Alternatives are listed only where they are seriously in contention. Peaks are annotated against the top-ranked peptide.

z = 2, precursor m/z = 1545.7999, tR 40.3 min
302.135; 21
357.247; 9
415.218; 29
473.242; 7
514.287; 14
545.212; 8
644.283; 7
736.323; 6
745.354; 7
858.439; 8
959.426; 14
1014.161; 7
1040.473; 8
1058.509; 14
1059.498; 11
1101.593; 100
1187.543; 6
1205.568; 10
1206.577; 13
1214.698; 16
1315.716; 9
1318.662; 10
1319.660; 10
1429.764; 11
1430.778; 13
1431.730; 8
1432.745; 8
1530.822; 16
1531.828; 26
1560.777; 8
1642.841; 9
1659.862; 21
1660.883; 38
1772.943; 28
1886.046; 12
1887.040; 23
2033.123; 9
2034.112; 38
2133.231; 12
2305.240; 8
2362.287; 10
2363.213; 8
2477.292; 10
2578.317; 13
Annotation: 357.247 y3 | 1101.593 y11 | 1214.698 y12 | 1315.716 y13 | 1429.764 y14 | 1530.822 y15 | 1659.862 y16 | 1772.943 y17 | 1886.046 y18 | 2033.123 y19 | 302.135 b3 | 415.218 b4 | 514.287 b5 | 959.426 b10 | 1058.509 b11 | 1205.568 b12 | 1318.662 b13 | 1431.730 b14 | 1560.777 b15 | 1642.841 y16-NH3 | 1040.473 b11-H2O | 1187.543 b12-H2O | 1206.577 b12 13C | 1319.660 b13 13C | 1430.778 y14 13C | 1432.745 b14 13C | 1531.828 y15 13C | 1887.040 y18 13C
Proposed sequence: SDVIVTDGGDVFLLETNTLPGMTASSLLPK
Est. probability: 90%
Monoisotopic mass: 3089.5842 Da; Mass error: +0.3 ppm; Explained intensity: 71%; Cleavages seen: 14 of 29; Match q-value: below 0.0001; From protein: D-alanine--D-alanine ligase (ddl, A0A7Y4MR59); Protein positions: 265-294; Measured neutral mass: 3089.585 Da; Order not shown by the fragments: S1-V3, T6-D10, P20-L27, L28-K30

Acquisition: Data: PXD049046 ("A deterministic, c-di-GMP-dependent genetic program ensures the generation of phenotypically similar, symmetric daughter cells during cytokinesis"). Species sampled: Myxococcus xanthus. Experimental condition: material: cells; treatment: biotin 100 µM and cephalexin 35 µg/ml; time: 4 h; medium: 1% CTT liquid medium; extract: streptavidin enrichment of biotinylated proteins, on-bead tryptic digest. The protein sample was treated with trypsin for digestion. MS/MS on Orbitrap Exploris 480, fragmentation by HCD.